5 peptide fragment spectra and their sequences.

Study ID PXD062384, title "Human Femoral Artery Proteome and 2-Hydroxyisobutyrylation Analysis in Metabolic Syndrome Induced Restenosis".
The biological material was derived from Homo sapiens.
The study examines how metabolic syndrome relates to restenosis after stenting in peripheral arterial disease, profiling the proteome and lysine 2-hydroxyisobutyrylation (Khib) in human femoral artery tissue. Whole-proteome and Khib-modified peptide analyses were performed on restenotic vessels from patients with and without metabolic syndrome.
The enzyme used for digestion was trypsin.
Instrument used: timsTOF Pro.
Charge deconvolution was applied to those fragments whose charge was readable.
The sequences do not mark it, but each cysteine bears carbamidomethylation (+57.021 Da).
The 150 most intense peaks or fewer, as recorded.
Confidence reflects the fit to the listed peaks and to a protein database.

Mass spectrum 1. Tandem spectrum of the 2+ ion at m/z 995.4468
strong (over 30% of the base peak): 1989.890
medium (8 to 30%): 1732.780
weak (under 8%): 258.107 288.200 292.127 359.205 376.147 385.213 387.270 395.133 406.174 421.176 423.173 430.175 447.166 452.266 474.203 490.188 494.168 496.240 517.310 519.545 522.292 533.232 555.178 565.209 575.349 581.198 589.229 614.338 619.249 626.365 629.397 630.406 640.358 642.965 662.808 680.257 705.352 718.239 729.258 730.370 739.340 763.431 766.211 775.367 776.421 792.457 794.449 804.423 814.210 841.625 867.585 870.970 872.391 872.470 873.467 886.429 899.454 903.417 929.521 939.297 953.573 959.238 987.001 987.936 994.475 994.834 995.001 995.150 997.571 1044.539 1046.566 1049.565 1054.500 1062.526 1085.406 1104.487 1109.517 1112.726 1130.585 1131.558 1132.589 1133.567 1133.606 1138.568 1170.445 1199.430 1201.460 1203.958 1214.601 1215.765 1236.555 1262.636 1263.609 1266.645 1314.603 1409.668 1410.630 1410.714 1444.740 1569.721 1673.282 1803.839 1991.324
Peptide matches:
1. DAAYCFMSDHYLEVLR, 99%
PTMs: only the fixed ones; Precursor mass error: +1.5 ppm; Share of listed intensity explained: 21%; Backbone bonds with an ion: 12 of 15; Protein match: Kelch repeat and BTB domain-containing protein 11 (KBTBD11, O94819); Location: 253-268; Residues the ladder does not order: D1-A2, L12-E13, L15-R16
Identified fragments:
288.20  y2
387.27  y3
629.40  y5
792.46  y6
929.52  y7
1044.54  y8
1131.56  y9
1262.64  y10
1409.67  y11
705.35  y11 2+
1569.72  y12
1732.78  y13
1803.84  y14
258.11  b3
421.18  b4
581.20  b5

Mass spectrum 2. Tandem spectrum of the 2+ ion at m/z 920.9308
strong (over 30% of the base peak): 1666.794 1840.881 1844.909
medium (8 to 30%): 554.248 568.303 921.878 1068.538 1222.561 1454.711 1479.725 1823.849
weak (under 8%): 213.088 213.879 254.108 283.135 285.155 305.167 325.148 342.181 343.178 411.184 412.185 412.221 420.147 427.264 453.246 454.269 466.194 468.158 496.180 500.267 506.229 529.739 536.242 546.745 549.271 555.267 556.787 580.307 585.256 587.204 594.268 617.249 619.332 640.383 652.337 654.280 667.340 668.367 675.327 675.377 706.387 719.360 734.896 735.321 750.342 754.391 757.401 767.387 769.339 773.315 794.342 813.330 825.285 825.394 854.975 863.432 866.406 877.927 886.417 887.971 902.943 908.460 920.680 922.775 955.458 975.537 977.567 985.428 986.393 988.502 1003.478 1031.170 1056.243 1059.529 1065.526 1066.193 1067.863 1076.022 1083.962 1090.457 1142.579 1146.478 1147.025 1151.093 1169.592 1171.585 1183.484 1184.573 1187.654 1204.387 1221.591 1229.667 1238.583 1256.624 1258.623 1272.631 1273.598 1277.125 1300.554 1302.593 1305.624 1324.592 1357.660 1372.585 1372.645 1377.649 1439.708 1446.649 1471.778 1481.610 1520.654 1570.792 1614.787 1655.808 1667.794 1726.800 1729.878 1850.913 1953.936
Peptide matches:
1. SSPDPTSTLSNTVSYER, 90%
PTMs: none; Precursor mass error: -0.9 ppm; Share of listed intensity explained: 22%; Backbone bonds with an ion: 8 of 16; Protein match: Versican core protein (VCAN, P13611); Location: 2498-2514; Residues the ladder does not order: P3-D4, S10-V13, S14-R17
Identified fragments:
554.25  y4
955.46  y8
1068.54  y9
1169.59  y10
1256.62  y11
1357.66  y12
1454.71  y13
1666.79  y15
585.26  b6
886.42  b9
536.24  y4-H2O
1238.58  y11-H2O
719.36  y13-NH3 2+
825.39  y15-NH3 2+
466.19  b5-H2O
654.28  b7-H2O
1520.65  b15-NH3
1667.79  y15 M+1

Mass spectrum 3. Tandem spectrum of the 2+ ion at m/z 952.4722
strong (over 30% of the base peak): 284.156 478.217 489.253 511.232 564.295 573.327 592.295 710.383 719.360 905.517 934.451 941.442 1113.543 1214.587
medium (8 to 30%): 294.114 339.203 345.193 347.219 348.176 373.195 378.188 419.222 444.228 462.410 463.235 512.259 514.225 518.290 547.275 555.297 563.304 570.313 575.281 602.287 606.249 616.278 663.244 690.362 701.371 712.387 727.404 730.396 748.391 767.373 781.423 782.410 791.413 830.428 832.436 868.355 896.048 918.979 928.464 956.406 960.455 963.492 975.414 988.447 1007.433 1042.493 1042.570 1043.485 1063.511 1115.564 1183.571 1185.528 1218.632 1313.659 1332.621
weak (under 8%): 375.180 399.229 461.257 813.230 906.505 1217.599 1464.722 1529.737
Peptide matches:
1. MLQAFVTATCAHPESLK, 99%
PTMs: only the fixed ones; Precursor mass error: -1.8 ppm; Share of listed intensity explained: 28%; Backbone bonds with an ion: 11 of 16; Protein match: Leucine-rich repeats and immunoglobulin-like domains protein 1 (LRIG1, Q96JA1); Location: 459-475; Residues the ladder does not order: M1-L2, P13-K17
Identified fragments:
573.33  y5
710.38  y6
781.42  y7
941.44  y8
1042.49  y9
1113.54  y10
1214.59  y11
1313.66  y12
830.43  y15 2+
373.20  b3
444.23  b4
690.36  b6
791.41  b7
963.49  b9
345.19  a3

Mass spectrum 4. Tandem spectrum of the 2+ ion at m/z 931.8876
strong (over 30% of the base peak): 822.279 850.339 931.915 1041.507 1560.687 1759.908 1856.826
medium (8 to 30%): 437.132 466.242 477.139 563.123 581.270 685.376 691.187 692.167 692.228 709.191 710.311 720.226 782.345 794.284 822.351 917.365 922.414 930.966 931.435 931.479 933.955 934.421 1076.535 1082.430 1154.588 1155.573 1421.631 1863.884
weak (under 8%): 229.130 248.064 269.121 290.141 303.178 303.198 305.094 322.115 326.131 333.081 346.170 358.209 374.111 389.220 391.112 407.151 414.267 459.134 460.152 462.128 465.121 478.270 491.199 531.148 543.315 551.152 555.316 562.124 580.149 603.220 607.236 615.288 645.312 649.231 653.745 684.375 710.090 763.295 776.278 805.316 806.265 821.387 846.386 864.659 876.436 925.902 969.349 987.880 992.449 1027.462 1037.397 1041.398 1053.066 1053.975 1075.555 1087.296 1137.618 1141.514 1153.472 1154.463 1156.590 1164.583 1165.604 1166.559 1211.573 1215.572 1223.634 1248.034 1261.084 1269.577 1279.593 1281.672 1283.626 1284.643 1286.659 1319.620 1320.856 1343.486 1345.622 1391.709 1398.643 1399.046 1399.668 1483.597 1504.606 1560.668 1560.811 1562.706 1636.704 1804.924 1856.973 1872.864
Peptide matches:
1. CSGCDEIIFAEDYQR, 99%
PTMs: only the fixed ones; Precursor mass error: -0.2 ppm; Share of listed intensity explained: 27%; Backbone bonds with an ion: 10 of 14; Protein match: LIM and cysteine-rich domains protein 1 (LMCD1, Q9NZU5); Location: 308-322; Residues the ladder does not order: C1-G3, I8-F9, Q14-R15
Identified fragments:
303.18  y2
466.24  y3
581.27  y4
710.31  y5
1041.51  y8
1154.59  y9
1283.63  y10
1398.64  y11
305.09  b3
465.12  b4
580.15  b5
709.19  b6
822.28  b7
1082.43  b9
1153.47  b10
691.19  b6-H2O
917.37  b8-H2O
437.13  a4
794.28  a7
462.13  internal GCDE

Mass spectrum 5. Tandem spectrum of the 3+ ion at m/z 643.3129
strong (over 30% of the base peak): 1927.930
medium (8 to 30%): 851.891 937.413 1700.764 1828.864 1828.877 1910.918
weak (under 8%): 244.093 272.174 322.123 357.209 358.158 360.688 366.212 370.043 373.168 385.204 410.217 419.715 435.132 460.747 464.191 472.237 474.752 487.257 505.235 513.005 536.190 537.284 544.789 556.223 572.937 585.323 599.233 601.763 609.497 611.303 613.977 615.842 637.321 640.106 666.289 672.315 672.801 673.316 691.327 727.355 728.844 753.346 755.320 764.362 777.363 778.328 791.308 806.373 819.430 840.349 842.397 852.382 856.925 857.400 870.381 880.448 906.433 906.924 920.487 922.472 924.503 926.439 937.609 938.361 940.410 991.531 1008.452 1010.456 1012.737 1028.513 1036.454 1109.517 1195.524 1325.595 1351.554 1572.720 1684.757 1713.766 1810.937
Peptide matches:
1. VKEDLPHTAPSSCIMDK, 99%
PTMs: only the fixed ones; Precursor mass error: -0.6 ppm; Share of listed intensity explained: 51%; Backbone bonds with an ion: 10 of 16; Protein match: Sphingosine 1-phosphate receptor 3 (S1PR3, Q99500); Location: 351-367; Residues the ladder does not order: P6-H7, C13-K17
Identified fragments:
666.29  y5
840.35  y7
937.41  y8
1008.45  y9
1109.52  y10
672.32  y12 2+
728.84  y13 2+
1700.76  y15
1828.86  y16
357.21  b3
472.24  b4
585.32  b5
819.43  b7
410.22  b7 2+
920.49  b8
460.75  b8 2+
991.53  b9
544.79  b10 2+
1325.60  y12-H2O
777.36  y14-H2O 2+
906.43  y16-NH3 2+
487.26  b9-H2O 2+
637.32  parent-H2O 3+
1927.93  parent